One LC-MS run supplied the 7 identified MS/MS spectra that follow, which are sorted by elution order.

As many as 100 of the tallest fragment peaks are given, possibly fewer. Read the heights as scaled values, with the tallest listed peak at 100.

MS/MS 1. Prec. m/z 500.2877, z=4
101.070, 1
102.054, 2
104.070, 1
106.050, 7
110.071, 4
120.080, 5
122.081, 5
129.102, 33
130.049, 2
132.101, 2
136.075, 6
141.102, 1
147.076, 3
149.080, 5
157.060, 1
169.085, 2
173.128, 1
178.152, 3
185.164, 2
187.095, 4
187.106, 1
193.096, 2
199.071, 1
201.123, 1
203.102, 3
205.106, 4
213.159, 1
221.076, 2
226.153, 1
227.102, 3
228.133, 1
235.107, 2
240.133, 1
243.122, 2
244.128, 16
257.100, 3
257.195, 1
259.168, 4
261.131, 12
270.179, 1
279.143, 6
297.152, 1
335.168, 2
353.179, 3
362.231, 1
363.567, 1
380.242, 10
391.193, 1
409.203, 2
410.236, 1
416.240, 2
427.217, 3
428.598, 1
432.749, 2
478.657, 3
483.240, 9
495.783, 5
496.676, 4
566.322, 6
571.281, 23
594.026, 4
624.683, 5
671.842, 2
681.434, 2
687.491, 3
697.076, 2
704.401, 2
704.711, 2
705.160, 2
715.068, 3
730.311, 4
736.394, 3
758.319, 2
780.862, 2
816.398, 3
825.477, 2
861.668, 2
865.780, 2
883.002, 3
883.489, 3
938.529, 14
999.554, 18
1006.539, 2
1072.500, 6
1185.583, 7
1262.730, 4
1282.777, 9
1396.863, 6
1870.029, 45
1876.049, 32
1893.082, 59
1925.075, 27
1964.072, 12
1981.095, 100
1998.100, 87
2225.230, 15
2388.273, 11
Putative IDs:
1) KDFQFRALKKVRIFDS (confident, 99%)
Explained intensity: 28%; Cleavages seen: 8 of 15; Protein's organism: Bos taurus
Fragment ions: 101.070 is imm. Q, 106.050 is y1, 120.080 is imm. F, 187.095 is b3-H2O 2+, 221.076 is y2, 227.102 is b2-NH3, 244.128 is b2, 391.193 is b3, 432.749 is y7 2+, 495.783 is p-H2O 4+, 736.394 is y6, 938.529 is b15-NH3 2+, 1006.539 is b8, 1262.730 is b10, 1870.029 is y15, 1876.049 is b15-NH3, 1893.082 is b15
Likely also present: GRLEDTKLIKGVIVDKDFSHPQ, 5+, precursor 499.88. Ions: 147.076 is y1, 571.281 is b5, 730.311 is y6, 1072.500 is y9, 1185.583 is y10, 1925.075 is y17

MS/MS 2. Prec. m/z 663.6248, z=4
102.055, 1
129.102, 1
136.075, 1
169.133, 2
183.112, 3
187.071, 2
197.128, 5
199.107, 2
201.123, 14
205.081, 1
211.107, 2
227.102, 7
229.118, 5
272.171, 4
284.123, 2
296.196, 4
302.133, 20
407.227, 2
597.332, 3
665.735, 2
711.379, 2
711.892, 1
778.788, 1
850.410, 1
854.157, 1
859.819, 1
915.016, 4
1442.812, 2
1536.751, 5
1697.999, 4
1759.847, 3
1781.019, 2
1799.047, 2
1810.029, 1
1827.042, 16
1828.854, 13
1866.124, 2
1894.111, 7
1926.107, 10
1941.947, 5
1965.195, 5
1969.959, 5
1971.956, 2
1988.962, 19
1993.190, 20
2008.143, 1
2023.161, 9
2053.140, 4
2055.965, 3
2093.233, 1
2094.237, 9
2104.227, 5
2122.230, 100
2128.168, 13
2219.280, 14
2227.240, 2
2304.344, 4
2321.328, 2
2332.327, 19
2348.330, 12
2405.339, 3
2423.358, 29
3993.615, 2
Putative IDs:
1) EVPVVPEHGRKDTIIKPLLVEPEG (fairly confident, 90%)
Explained intensity: 55%; Cleavages seen: 6 of 23; Protein's organism: Bos taurus
Fragment ions: 102.055 is a1, 169.133 is int VP-CO, 187.071 is y2-H2O, 197.128 is int VP, 199.107 is int PE-CO, 201.123 is a2, 205.081 is y2, 211.107 is b2-H2O, 227.102 is int PE, 229.118 is b2, 284.123 is y3-H2O, 296.196 is int VPV, 302.133 is y3, 407.227 is b4-H2O, 2094.237 is a19, 2104.227 is b19-H2O, 2122.230 is b19, 2128.168 is y19, 2227.240 is y20, 2332.327 is b21-H2O, 2405.339 is y22-H2O, 2423.358 is y22

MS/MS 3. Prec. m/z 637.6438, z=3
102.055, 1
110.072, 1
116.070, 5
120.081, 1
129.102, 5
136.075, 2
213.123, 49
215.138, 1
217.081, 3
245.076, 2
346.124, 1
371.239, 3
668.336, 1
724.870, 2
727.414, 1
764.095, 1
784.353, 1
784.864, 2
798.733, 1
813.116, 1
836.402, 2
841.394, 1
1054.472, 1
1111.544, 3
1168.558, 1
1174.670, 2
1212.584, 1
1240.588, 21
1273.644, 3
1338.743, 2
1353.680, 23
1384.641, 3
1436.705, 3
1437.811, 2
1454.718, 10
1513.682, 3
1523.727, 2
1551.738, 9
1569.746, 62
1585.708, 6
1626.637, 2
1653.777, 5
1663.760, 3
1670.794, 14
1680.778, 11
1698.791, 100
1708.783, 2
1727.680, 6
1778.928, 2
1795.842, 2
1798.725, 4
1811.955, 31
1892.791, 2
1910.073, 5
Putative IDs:
1) GKGDSSIRYFEITDEPP (fairly confident, 90%)
Explained intensity: 75%; Cleavages seen: 7 of 16; Protein's organism: Bos taurus
Fragment ions: 102.055 is imm. E, 116.070 is y1, 120.081 is imm. F, 136.075 is imm. Y, 213.123 is y2, 215.138 is int IT, 217.081 is int TD, 245.076 is int DE, 346.124 is int TDE, 668.336 is b12-H2O 2+, 841.394 is b15-NH3 2+, 1111.544 is b10, 1240.588 is b11, 1353.680 is b12, 1436.705 is b13-H2O, 1454.718 is b13, 1551.738 is b14-H2O, 1569.746 is b14, 1670.794 is a15, 1680.778 is b15-H2O, 1698.791 is b15, 1708.783 is y15-NH3, 1795.842 is b16

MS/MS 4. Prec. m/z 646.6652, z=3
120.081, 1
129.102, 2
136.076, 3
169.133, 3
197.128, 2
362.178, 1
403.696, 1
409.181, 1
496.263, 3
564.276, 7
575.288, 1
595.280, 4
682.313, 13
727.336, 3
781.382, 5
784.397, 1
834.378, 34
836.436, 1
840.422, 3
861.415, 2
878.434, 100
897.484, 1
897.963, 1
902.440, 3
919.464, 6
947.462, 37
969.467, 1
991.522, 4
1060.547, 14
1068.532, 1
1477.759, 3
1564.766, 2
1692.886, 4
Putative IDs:
1) YPKADMQILPVSGEFSR (fairly confident, 90%)
Explained intensity: 86%; Cleavages seen: 6 of 16; Protein's organism: Bos taurus
Fragment ions: 120.081 is imm. F, 136.076 is imm. Y, 169.133 is int PV-CO, 197.128 is int PV, 409.181 is b7-NH3 2+, 496.263 is y9 2+, 595.280 is y5, 682.313 is y6, 781.382 is y7, 834.378 is b7, 861.415 is y8-NH3, 878.434 is y8, 919.464 is a8, 947.462 is b8, 991.522 is y9, 1060.547 is b9

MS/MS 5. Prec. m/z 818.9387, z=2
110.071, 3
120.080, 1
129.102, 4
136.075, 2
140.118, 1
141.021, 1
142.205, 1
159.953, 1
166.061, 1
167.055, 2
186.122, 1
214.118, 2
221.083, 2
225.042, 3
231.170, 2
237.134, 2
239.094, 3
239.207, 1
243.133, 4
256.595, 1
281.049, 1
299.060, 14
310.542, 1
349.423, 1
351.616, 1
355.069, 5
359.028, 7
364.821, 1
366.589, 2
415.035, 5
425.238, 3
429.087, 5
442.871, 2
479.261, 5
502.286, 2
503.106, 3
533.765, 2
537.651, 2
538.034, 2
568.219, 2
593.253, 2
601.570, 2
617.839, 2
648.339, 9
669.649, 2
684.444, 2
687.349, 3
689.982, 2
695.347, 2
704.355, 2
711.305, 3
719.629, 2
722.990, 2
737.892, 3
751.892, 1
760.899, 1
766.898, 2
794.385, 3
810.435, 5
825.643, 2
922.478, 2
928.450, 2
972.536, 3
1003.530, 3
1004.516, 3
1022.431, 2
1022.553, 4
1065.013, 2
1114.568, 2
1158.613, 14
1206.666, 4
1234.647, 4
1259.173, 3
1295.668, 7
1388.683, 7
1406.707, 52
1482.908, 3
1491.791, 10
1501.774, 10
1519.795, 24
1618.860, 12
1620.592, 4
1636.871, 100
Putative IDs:
1) EIVHWEKVNVGDIV (confident, 99%)
Explained intensity: 64%; Cleavages seen: 10 of 13; Protein's organism: Bos taurus
Fragment ions: 110.071 is imm. H, 231.170 is y2, 243.133 is b2, 479.261 is b4, 502.286 is y5, 617.839 is b10 2+, 648.339 is y11 2+, 695.347 is b12-NH3 2+, 751.892 is b13-NH3 2+, 794.385 is b6, 922.478 is b7, 972.536 is y9, 1003.530 is b8-H2O, 1004.516 is b8-NH3, 1158.613 is y10, 1206.666 is a10, 1234.647 is b10, 1295.668 is y11, 1388.683 is b12-H2O, 1406.707 is b12, 1491.791 is a13, 1501.774 is b13-H2O, 1519.795 is b13, 1636.871 is p

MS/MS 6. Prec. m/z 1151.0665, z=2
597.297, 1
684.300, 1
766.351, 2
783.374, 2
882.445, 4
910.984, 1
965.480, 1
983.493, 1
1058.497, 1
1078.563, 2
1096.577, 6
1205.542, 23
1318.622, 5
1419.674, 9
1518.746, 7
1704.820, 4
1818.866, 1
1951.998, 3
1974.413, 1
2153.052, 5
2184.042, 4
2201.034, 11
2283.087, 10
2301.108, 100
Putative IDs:
1) VPTGQNWVTIPREQLTMSDE (fairly confident, 90%)
Explained intensity: 86%; Cleavages seen: 8 of 19; Protein's organism: Bos taurus
Fragment ions: 597.297 is b6, 766.351 is b7-NH3, 783.374 is b7, 882.445 is b8, 910.984 is b16 2+, 965.480 is b9-H2O, 983.493 is b9, 1078.563 is b10-H2O, 1096.577 is b10, 1205.542 is y10, 1318.622 is y11, 1419.674 is y12, 1518.746 is y13, 1704.820 is y14, 1818.866 is y15, 1951.998 is b17, 2184.042 is y19-H2O, 2301.108 is p

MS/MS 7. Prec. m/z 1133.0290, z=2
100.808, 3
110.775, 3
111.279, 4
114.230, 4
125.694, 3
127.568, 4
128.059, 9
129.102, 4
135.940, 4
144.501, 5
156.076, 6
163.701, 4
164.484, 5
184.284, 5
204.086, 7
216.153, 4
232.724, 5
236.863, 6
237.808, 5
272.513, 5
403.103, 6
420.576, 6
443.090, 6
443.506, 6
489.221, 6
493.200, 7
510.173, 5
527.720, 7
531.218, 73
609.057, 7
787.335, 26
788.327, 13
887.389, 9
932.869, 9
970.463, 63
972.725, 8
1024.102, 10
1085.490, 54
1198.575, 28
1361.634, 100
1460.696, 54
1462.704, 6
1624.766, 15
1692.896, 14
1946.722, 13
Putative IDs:
1) EINGNNYVYIDPTQLPYDH (fairly confident, 90%)
Explained intensity: 66%; Cleavages seen: 7 of 18
Fragment ions: 156.076 is y1, 531.218 is y4, 787.335 is b7-H2O, 788.327 is b7-NH3, 887.389 is b8-NH3, 970.463 is y8, 1085.490 is y9, 1198.575 is y10, 1361.634 is y11, 1460.696 is y12

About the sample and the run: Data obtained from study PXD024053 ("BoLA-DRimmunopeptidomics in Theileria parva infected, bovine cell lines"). Derived from Bos taurus. Immunopeptidomics of Theileria parva-infected bovine lymphocyte cell lines with defined BoLA genotypes, to identify parasite peptides presented by BoLA-I and BoLA-DR as candidate T-cell antigens. These runs hold BoLA-DR (ILA-21) eluted peptides from individual cell lines, split into pooled odd and even HPLC fractions. Sample preparation did not include digestion with a protease.